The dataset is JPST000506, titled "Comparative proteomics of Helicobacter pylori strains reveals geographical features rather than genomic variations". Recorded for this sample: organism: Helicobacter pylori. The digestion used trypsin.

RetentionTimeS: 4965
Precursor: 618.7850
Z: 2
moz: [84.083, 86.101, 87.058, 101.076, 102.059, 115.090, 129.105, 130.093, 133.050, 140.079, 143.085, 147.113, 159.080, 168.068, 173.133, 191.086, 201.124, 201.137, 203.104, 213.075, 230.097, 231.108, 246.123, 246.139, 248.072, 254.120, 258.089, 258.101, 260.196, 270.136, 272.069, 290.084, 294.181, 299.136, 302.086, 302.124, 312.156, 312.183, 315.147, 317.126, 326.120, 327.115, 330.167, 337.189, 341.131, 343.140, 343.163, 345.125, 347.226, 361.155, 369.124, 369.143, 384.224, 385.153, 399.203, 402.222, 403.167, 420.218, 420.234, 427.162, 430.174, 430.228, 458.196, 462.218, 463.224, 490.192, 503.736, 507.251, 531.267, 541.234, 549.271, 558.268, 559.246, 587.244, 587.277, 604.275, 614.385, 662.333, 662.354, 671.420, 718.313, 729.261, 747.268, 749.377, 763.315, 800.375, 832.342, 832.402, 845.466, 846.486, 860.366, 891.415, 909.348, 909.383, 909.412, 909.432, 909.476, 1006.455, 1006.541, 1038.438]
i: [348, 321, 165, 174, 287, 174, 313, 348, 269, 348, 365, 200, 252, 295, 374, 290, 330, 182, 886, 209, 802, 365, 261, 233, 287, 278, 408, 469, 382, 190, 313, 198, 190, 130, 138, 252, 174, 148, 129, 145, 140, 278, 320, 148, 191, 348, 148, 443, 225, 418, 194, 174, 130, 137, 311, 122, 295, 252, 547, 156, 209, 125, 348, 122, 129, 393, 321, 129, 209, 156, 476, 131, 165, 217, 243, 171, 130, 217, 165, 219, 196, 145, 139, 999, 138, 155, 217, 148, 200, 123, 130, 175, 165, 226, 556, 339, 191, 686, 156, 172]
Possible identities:
- TEPC[Carbamidomethyl]SLEC[Carbamidomethyl]LK (99%)
Precursor mass error: +2.3 ppm
Explained intensity: 31%
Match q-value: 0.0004
Observed mass: 1235.555 Da
Order taken from the database: T1-E2
Interpreted peaks: y1+ 147.113 | a2+ 203.104 | y2+ 260.196 | int(SLE-H2O) 312.156 | int(SLE) 330.167 | int(PC[Carbamidomethyl]S) 345.125 | int(C[Carbamidomethyl]SL) 361.155 | int(LEC[Carbamidomethyl]-H2O) 385.153 | int(LEC[Carbamidomethyl]) 403.167 | y3+ 420.234 | int(C[Carbamidomethyl]SLE) 490.192 | y8++ 503.736 | y4-H2O+ 531.267 | y4+ 549.271 | y9-H2O++ 559.246 | int(PC[Carbamidomethyl]SLE) 587.244 | y5+ 662.354 | y6+ 749.377 | y7-H2O+ 891.415 | y7+ 909.412 | y8+ 1006.455